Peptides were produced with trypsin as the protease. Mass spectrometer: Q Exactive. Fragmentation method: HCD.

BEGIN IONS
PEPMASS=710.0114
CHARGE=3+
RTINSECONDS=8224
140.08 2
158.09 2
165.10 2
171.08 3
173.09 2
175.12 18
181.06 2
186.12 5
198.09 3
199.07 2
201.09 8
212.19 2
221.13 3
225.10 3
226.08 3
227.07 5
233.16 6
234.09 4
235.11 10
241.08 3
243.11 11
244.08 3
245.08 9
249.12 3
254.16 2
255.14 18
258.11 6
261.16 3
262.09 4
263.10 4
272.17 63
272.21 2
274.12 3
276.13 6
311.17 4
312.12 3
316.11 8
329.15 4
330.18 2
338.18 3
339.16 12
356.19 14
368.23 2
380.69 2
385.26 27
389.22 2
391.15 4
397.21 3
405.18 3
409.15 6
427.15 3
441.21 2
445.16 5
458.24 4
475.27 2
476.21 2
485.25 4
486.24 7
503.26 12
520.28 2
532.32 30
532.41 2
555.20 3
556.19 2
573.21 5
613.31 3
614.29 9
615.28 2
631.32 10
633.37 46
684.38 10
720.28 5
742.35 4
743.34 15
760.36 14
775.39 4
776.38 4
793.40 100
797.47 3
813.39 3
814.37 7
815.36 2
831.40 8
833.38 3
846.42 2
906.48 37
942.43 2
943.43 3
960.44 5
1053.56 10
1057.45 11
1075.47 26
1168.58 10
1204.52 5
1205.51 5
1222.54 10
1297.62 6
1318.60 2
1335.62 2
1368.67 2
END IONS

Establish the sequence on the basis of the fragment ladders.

The precursor at m/z 710.0114, charge 3+, has a neutral mass of 2127.012 Da.

y-ion ladder, read starting at the C-terminus, from H2O plus a proton (19.018):
y1 175.12: +156.10 = R
y2 272.17: +97.05 = P
y3 385.26: +113.09 = L/I
y4 532.32: +147.06 = F
y5 633.37: +101.05 = T
y6 793.40: +160.03 = C(+57.02)
y7 906.48: +113.08 = L/I
y8 1053.56: +147.08 = F
y9 1168.58: +115.02 = D
y10 1297.62: +129.04 = E
y11 1368.67: +71.05 = A
Delta mass, final y ion to intact peptide (MH+): 759.35 = an open gap

From the N-terminus, the b series, with one proton (1.007) as its origin:
b2 243.11: +242.10 = possibly N + Q
b3 356.19: +113.08 = L/I
b4 503.26: +147.07 = F
b5 631.32: +128.06 = Q
b6 760.36: +129.04 = E
b7 831.40: +71.04 = A
b8 960.44: +129.04 = E
b9 1075.47: +115.03 = D
b10 1222.54: +147.07 = F
b11 1335.62: +113.08 = L/I

So far the sequence reads <242.10>LFQEAEDFLC[Carbamidomethyl]TFLPR, with masses in place of the unread parts. L is written for L/I.

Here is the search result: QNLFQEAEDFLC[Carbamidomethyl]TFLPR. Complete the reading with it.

242.10 Da is QN, whose residues add up to 242.102.
Its calculated mass is 2127.010 Da, and the precursor gives 2127.012.

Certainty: 0.99
Annotated peaks:
158.09	y1-NH3
173.09	internal EA-CO
175.12	y1
201.09	internal EA
221.13	internal TF-CO
225.10	b2-H2O
226.08	b2-NH3
227.07	internal ED-H2O
233.16	internal LF-CO
234.09	internal C[Carbamidomethyl]T-CO
235.11	internal DF-CO
243.11	b2
244.08	internal C[Carbamidomethyl]T-H2O
245.08	internal ED
249.12	internal TF
254.16	y2-H2O
255.14	y2-NH3
258.11	internal QE
261.16	internal LF
262.09	internal C[Carbamidomethyl]T
263.10	internal DF
272.17	y2
274.12	internal LC[Carbamidomethyl]
276.13	internal FQ
316.11	internal AED
329.15	internal QEA
338.18	b3-H2O
339.16	b3-NH3
356.19	b3
368.23	y3-NH3
385.26	y3
389.22	internal LFQ
391.15	internal C[Carbamidomethyl]TF-H2O
397.21	y6++
405.18	internal FQE
409.15	internal C[Carbamidomethyl]TF
445.16	internal EAED
475.27	a4
476.21	internal FQEA
485.25	b4-H2O
486.24	b4-NH3
503.26	b4
532.32	y4
613.31	b5-H2O
614.29	b5-NH3
631.32	b5
633.37	y5
742.35	b6-H2O
743.34	b6-NH3
760.36	b6
775.39	y6-H2O
776.38	y6-NH3
793.40	y6
813.39	y13++
814.37	b7-NH3
831.40	b7
906.48	y7
942.43	b8-H2O
960.44	b8
1053.56	y8
1057.45	b9-H2O
1075.47	b9
1168.58	y9
1204.52	b10-H2O
1205.51	b10-NH3
1222.54	b10
1297.62	y10
1318.60	b11-NH3
1335.62	b11
1368.67	y11